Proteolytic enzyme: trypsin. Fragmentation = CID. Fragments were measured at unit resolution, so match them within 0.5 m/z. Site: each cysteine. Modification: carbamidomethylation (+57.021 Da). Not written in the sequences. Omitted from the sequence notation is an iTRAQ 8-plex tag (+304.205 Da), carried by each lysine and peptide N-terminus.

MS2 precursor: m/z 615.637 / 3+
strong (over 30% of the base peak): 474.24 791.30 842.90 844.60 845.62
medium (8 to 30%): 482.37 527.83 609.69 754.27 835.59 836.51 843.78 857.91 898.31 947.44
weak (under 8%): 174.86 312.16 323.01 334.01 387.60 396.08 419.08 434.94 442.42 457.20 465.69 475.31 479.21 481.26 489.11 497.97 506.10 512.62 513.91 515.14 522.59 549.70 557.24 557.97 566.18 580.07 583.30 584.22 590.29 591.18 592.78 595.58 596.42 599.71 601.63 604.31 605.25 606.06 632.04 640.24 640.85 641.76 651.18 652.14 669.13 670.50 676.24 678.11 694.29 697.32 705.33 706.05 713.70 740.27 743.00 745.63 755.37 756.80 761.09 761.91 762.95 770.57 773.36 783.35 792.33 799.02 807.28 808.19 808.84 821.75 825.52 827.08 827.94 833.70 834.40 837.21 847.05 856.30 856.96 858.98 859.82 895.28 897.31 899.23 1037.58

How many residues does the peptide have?
13 amino acid residues.

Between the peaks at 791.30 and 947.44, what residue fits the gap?
That is a gap of 156.14, so it matches arginine (R) (residue mass 156.10).

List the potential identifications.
{"NSYNDRPQGGNYR": "99%"}

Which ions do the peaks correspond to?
{"474.24": "y8 2+", "791.30": "y7", "754.27": "b11 2+", "898.31": "b5", "527.83": "b6 2+", "835.59": "b12 2+", "609.69": "precursor-H2O 3+", "947.44": "y8", "396.08": "y7 2+", "566.18": "y5", "640.24": "b8 2+", "792.33": "y7 13C", "697.32": "b10 2+", "899.23": "b5 13C", "783.35": "b4", "694.29": "y6"}

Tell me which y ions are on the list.
y5, y6, y7 and y8.

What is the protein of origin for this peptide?
ATP-dependent RNA helicase DBP2 (DBP2, P24783), residues 31 to 43.

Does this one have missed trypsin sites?
Zero.